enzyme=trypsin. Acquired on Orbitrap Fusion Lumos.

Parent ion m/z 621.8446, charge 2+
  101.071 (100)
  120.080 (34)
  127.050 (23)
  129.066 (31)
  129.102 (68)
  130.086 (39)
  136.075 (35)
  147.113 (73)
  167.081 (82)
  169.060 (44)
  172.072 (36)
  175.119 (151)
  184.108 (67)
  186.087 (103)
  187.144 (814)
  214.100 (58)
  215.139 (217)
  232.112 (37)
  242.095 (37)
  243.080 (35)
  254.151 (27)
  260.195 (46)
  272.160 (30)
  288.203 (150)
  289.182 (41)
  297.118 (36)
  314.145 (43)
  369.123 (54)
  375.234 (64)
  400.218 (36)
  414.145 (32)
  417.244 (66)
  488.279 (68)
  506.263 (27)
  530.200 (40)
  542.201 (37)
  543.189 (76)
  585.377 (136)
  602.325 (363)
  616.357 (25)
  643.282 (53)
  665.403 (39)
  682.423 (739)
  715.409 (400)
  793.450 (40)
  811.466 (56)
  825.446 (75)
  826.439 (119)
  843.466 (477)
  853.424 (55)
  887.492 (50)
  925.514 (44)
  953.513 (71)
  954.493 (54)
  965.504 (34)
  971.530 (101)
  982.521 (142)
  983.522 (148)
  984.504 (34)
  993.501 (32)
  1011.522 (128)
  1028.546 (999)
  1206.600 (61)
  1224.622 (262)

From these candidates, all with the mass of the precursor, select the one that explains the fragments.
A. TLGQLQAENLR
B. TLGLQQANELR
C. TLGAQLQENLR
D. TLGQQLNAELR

D = TLGQQLNAELR. Tally of matched b and y ions: 9 for A, 9 for B, 6 for C and 13 for D.

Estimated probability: 99%
Fragment ions: 101.071 Q immonium | 175.119 y1+ | 186.087 internal GQ | 187.144 a2+ | 215.139 b2+ | 254.151 b3-H2O+ | 272.160 b3+ | 288.203 y2+ | 314.145 internal GQQ | 400.218 b4+ | 417.244 y3+ | 488.279 y4+ | 506.263 y9-NH3++ | 602.325 y5+ | 715.409 y6+ | 826.439 b8+ | 843.466 y7+ | 953.513 y8-H2O+ | 954.493 y8-NH3+ | 971.530 y8+ | 1011.522 y9-NH3+ | 1028.546 y9+